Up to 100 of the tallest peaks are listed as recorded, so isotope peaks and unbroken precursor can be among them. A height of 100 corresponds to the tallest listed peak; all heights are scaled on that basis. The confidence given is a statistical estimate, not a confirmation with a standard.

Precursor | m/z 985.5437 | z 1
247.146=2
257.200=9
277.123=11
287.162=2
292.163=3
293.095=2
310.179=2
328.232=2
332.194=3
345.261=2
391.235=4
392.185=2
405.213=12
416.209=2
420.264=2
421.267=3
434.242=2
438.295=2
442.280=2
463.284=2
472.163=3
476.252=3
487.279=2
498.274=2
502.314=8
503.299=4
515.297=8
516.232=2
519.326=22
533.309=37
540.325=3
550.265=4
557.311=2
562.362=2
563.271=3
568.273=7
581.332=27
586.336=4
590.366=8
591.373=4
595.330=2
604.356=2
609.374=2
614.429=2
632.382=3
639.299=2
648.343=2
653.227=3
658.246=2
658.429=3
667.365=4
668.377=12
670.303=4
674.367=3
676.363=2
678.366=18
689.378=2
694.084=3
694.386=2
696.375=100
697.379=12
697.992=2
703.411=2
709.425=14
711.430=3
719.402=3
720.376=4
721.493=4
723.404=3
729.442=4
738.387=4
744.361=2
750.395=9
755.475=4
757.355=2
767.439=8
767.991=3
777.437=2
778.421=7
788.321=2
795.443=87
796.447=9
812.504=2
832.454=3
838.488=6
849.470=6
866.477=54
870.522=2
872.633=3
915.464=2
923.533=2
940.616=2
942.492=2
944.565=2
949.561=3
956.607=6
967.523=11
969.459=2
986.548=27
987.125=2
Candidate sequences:
- FEKKYVAT - confident, 99%
PTMs: none
Precursor mass error: +8.5 ppm
From protein: GTP-binding nuclear protein Ran (RAN, P62826)
Location: 35-42
Species: Homo sapiens
Precursor neutral mass: 984.536 Da
Order taken from the database: F1-E2
Peak assignments:
696.375: b5
795.443: b6
866.477: b7
533.309: b4
581.332: y5
519.326: internal-KKYV
678.366: b5-H2O
709.425: y6
405.213: b3
697.379: b5 isotope
668.377: a5
967.523: prec-H2O
277.123: b2
796.447: b6 isotope
257.200: internal-KK
767.439: a6
515.297: b4-H2O
778.421: b6-NH3
838.488: a7
391.235: internal-KYV
292.163: internal-KY
420.264: internal-KKY
777.437: b6-H2O

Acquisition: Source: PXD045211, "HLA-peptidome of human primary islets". Source species: Homo sapiens. Experimental condition: material: pancreatic islets; clinical group: non-diabetic donor; treatment: none (untreated); extract: HLA class I-bound peptides (W6/32 immunoprecipitation). The peptides under study were measured in the absence of a protease digestion step. Acquisition instrument: timsTOF SCP.